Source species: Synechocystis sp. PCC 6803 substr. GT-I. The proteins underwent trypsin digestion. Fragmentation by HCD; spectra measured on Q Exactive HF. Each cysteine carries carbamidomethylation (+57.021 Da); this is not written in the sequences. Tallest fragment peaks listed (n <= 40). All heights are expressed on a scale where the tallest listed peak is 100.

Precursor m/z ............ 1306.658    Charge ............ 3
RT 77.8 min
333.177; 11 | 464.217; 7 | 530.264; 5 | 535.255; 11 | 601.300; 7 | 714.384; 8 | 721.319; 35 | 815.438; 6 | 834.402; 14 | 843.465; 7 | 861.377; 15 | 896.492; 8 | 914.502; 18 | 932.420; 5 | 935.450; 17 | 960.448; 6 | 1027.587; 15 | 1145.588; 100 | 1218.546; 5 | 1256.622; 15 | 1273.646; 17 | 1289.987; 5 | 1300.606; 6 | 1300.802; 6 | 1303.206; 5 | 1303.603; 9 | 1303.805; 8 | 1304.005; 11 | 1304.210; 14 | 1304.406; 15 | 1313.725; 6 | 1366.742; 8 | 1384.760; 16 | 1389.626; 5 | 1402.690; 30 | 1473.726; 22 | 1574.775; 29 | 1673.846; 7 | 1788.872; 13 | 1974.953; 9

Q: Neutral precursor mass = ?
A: First m/z − 1.00728, then × 3: 3916.952 Da.

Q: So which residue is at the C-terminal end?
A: K, that is, lysine.

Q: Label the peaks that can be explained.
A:
333.18: y3
464.22: y4
530.26: internal PSTML
535.26: y5
601.30: internal PSTMLA
721.32: y7
834.40: y8
843.47: b8
896.49: b9-H2O
914.50: b9
935.45: y9
1027.59: b10
1145.59: y11
1256.62: y12-NH3
1273.65: y12
1313.73: b13
1366.74: b14-H2O
1384.76: b14
1402.69: y13
1473.73: y14
1574.78: y15
1673.85: y16
1788.87: y17
1974.95: y18

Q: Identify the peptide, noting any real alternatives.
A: VLTPSTMLALGTQAPDFSLWDVTAEQPLTLGEAMGEK
Confidence: 99%